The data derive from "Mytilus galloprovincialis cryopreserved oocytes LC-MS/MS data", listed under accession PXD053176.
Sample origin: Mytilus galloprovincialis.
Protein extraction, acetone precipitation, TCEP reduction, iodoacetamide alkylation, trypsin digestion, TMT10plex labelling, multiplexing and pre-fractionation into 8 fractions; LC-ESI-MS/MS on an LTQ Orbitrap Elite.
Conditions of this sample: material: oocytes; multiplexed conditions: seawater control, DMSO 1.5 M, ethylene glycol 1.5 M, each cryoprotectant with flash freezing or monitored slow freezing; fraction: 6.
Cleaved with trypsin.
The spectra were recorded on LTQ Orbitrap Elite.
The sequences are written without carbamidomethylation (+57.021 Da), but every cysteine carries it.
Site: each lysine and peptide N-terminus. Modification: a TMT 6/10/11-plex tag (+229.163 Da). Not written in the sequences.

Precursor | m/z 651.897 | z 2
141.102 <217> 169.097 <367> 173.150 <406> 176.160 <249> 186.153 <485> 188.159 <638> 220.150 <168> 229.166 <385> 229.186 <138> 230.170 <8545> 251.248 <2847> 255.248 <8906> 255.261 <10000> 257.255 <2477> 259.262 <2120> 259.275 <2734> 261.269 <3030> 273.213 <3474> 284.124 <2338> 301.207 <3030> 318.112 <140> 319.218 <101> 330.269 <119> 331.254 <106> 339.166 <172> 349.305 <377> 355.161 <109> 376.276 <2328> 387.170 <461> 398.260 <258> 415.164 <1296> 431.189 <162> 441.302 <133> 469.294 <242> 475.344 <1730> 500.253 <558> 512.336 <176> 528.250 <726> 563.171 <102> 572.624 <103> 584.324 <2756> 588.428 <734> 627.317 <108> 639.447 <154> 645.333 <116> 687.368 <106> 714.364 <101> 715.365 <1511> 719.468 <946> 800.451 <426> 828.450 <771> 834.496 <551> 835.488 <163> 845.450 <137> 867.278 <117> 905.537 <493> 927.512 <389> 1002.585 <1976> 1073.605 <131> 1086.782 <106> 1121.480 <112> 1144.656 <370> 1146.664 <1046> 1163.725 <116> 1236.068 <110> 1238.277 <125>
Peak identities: y1 at 376.276; y2 at 475.344; y3 at 588.428; y4 at 719.468; y5 at 834.496; y6 at 905.537; y7 at 1002.585; b1 at 301.207; b2 at 398.260; b3 at 469.294; b4 at 584.324; b5 at 715.365; b6 at 828.450; b7 at 927.512; a1 at 273.213; a3 at 441.302; a5 at 687.368; a6 at 800.451; int. PAD at 284.124; int. ADM at 318.112; int. PADM at 415.164; int. PADML at 528.250; int. PADMLV at 627.317; tag ion at 230.170
Call: APADMLVK - 99%
Modified residues: only the fixed ones
Chemical formula: C53[13C]8H105N11[15N]2O15S
Explained intensity: 46%
Backbone bonds with an ion: 7 of 7
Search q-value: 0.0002
Measured neutral mass: 1301.779 Da
Residues the ladder does not order: none